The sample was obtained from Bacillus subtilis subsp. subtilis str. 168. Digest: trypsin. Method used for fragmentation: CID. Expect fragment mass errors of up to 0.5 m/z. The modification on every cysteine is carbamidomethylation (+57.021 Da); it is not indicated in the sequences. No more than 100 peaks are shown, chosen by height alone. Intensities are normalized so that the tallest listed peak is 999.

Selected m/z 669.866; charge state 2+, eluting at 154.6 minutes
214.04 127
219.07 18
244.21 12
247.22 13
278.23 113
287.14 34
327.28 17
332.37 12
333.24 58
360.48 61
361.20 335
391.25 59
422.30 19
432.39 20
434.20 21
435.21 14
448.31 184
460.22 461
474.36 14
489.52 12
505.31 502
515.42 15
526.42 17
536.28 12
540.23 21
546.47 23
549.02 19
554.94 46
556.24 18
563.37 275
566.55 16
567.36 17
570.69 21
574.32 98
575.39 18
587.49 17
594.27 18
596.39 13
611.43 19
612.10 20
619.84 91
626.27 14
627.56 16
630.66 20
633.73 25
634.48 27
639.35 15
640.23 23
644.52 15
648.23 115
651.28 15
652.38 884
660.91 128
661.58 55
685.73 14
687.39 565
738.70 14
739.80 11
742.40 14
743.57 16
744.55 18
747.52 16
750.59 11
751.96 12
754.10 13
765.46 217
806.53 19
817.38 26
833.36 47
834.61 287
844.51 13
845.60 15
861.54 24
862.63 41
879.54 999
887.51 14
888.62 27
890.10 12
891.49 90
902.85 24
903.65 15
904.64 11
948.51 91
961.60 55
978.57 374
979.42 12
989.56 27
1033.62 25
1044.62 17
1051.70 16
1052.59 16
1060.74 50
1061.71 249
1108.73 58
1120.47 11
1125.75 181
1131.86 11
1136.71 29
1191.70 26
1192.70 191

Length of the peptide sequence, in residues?
Peptide length = 12 residues.

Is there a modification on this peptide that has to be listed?
Yes, report carbamylation on the N-terminus.

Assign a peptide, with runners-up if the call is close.
[Carbamyl]-GIFVNIFGGIMK 90%

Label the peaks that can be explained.
y2: 278.23
y3: 391.25
y4: 448.31
y5: 505.31
y6: 652.38
y7: 765.46
y8: 879.54
y9: 978.57
y10: 1125.75
y10^2: 563.37
y11^2: 619.84
b2: 214.04
b3: 361.20
b4: 460.22
b5: 574.32
b6: 687.39
b7: 834.61
b8: 891.49
b9: 948.51
b10: 1061.71
b11: 1192.70
y8-18: 861.54
y9-17: 961.60
b7-17: 817.38
a3: 333.24
a4: 432.39
a5: 546.47
a10: 1033.62
precursor-18^2: 660.91
b5 M+1: 575.39
y9 M+1: 979.42

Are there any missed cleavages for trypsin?
The peptide contains none.